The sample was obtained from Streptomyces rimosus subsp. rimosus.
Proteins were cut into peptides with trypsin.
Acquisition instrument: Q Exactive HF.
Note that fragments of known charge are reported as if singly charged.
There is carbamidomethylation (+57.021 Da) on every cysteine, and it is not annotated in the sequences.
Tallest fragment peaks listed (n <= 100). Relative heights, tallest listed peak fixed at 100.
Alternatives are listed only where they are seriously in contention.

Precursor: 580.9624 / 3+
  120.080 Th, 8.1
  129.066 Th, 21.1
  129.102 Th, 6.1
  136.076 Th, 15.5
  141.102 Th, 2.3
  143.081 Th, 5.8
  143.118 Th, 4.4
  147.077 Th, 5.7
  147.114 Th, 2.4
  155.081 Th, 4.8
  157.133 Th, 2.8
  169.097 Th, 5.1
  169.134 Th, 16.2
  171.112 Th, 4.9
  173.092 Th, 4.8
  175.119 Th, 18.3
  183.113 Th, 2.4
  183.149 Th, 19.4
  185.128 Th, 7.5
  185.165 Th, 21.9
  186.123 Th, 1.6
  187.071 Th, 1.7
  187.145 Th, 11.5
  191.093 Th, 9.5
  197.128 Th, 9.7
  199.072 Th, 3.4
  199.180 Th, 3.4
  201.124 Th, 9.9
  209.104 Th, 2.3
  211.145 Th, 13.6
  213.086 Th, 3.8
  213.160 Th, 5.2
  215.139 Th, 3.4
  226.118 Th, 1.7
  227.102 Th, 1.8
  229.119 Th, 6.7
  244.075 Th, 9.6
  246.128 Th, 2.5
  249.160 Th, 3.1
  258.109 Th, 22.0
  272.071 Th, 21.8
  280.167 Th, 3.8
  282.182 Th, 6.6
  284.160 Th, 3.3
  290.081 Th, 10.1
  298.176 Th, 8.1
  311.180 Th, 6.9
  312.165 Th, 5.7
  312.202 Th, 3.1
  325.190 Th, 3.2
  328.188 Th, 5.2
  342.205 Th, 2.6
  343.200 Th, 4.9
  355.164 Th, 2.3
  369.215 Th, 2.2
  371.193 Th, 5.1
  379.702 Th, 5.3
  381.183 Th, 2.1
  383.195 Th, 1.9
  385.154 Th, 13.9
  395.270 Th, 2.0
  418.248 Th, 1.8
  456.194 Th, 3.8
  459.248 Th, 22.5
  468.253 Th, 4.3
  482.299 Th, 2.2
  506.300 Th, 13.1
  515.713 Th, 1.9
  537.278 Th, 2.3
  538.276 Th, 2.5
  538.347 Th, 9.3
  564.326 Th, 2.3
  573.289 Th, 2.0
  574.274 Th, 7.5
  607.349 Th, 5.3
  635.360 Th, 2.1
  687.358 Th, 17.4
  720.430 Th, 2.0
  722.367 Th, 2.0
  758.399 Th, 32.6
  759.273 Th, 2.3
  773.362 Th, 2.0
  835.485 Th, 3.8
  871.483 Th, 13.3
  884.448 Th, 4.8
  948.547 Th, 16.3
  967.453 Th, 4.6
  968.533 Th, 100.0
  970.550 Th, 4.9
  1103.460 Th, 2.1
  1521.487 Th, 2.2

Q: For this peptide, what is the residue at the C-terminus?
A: R, that is, arginine.

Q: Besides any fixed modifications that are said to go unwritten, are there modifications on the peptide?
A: None to report.

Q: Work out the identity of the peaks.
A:
175.119 y1 +R
459.248 y3 +HF
574.274 y4 +D
687.358 y5 +I
758.399 y6 +A
379.702 y6^2
871.483 y7 +L
968.533 y8 +P
290.081 b2 +EC
371.193 y6-NH3^2
272.071 b2-H2O
385.154 b3-H2O
456.194 b4-H2O
258.109 int. AAD
282.182 int. PLA
120.080 Imm-F

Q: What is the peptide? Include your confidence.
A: ECLAADLPLAIDHFR (very high)

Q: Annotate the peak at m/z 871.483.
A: mz=871.483; ion=y7; description=the last 7 residues (LAIDHFR), charge 1+

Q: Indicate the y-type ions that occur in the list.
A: y1, y3, y4, y5, y6, y7 and y8.

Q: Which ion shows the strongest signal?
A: The peak at m/z 968.533 is the ion y8, which here means the last 8 residues (PLAIDHFR), charge 1+.